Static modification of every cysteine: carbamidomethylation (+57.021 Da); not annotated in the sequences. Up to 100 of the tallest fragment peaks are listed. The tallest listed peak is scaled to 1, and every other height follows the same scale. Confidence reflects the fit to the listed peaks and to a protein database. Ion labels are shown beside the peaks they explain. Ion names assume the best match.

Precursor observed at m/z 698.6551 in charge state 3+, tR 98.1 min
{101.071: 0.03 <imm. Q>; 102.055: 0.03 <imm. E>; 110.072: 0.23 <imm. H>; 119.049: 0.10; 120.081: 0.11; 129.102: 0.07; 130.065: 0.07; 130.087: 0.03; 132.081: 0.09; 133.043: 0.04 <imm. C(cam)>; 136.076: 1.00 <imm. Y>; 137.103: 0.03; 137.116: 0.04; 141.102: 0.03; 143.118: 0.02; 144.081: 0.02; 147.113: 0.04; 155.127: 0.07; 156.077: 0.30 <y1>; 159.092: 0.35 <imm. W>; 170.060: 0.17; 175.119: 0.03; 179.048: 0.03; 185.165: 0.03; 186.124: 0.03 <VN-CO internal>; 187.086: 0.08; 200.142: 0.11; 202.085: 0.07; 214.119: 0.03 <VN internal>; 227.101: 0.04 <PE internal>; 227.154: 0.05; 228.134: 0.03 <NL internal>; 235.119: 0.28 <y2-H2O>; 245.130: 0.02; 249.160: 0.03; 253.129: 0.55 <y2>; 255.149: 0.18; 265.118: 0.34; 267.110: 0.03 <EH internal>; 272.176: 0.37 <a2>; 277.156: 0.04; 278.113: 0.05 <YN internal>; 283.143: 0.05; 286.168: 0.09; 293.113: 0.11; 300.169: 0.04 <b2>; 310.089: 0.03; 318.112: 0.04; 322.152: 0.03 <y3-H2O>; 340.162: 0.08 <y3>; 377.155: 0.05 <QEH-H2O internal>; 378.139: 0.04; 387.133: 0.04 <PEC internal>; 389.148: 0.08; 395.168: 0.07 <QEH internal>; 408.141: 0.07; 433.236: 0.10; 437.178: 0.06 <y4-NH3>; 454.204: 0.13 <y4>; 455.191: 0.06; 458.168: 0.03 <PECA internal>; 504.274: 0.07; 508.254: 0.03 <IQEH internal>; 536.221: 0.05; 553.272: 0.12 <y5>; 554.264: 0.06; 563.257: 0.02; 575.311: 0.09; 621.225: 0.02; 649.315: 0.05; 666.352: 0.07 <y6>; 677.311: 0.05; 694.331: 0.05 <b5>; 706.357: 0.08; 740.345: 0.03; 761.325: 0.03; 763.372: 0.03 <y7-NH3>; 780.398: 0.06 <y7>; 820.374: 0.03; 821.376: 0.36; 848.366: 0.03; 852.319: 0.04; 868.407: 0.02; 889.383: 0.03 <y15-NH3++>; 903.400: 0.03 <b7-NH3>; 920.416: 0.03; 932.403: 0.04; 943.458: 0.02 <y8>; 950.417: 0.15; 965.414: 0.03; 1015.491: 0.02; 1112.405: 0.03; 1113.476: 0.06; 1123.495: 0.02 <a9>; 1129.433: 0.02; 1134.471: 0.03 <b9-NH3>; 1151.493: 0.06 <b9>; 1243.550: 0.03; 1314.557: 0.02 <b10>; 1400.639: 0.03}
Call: WIQEHPECAYNLVNSPH (high)
Molecular formula: C93H132N26O28S | Calculated mass: 2092.9425 Da | Precursor mass error: +0.5 ppm | Bonds covered: 10 of 16 | Measured neutral mass: 2092.943 Da

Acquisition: In terms of species, the sample is from Homo sapiens. Sample details: material: breast tumour tissue (FFPE) spiked with super-SILAC mix. The method of fragmentation was HCD.